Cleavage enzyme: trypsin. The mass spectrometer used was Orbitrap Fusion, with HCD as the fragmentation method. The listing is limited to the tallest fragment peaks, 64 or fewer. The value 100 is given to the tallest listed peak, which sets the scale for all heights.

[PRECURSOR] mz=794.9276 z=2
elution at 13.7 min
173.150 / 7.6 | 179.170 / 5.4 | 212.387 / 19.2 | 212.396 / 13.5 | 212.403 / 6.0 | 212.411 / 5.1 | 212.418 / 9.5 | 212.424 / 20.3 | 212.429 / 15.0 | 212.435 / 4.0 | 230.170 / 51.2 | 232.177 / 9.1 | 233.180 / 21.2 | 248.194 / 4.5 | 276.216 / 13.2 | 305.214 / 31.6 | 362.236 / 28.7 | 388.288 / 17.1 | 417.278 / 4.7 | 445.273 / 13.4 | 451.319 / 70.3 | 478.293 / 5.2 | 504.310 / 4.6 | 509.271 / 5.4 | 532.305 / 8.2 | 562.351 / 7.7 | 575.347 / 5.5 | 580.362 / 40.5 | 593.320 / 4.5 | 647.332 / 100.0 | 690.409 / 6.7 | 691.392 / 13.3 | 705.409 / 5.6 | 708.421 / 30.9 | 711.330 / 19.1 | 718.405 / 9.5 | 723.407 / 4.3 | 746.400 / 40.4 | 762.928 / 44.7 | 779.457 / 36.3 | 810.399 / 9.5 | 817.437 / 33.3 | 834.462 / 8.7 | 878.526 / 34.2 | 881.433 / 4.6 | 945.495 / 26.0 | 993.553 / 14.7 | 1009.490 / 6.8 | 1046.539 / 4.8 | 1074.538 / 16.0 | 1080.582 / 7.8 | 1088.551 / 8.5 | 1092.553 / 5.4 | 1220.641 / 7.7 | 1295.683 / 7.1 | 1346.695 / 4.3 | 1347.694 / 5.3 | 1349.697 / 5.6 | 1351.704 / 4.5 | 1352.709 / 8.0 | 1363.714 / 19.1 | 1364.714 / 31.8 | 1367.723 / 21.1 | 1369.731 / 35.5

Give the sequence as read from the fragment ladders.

Precursor record: m/z 794.9276 | charge 2+ | neutral mass 1587.841 Da.

y series, C-terminal residue first, counted from water plus a proton (19.018):
y1 451.319: +432.301 = K(+304.21)
y2 580.362: +129.043 = E
y3 708.421: +128.059 = Q
y4 779.457: +71.036 = A
y5 878.526: +99.069 = V
y6 993.553: +115.027 = D
y7 1080.582: +87.029 = S
End of the y ladder to MH+: 508.27 = tentatively G + M(+15.99), after taking off the terminal +304.21, order unknown

b series read N-terminus first; origin at a proton (1.007):
b1 362.236: +361.229 = G with the terminal +304.21
b2 509.271: +147.035 = M(+15.99)
b4 711.330: +202.059 = tentatively A + M, or D + S, order unknown
b5 810.399: +99.069 = V
b6 881.433: +71.034 = A
b7 1009.490: +128.057 = Q
Subtract the last b ion from the whole peptide (MH+, less water): 561.35 = tentatively E + K(+304.21), order unknown

(+304.21)-GM(+15.99)SDVAQEK(+304.21) matches; calculated mass 1587.842 Da.

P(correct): 99%
Ions assigned: 305.214 [cleaved tag], 362.236 [b1], 445.273 [b2-CH4SO], 451.319 [y1], 509.271 [b2], 532.305 [b3-CH4SO], 562.351 [y2-H2O], 580.362 [y2], 647.332 [b4-CH4SO], 690.409 [y3-H2O], 691.392 [y3-NH3], 708.421 [y3], 711.330 [b4], 746.400 [b5-CH4SO], 762.928 [precursor-CH4SO++], 779.457 [y4], 810.399 [b5], 817.437 [b6-CH4SO], 878.526 [y5], 881.433 [b6], 945.495 [b7-CH4SO], 993.553 [y6], 1009.490 [b7], 1074.538 [b8-CH4SO], 1080.582 [y7]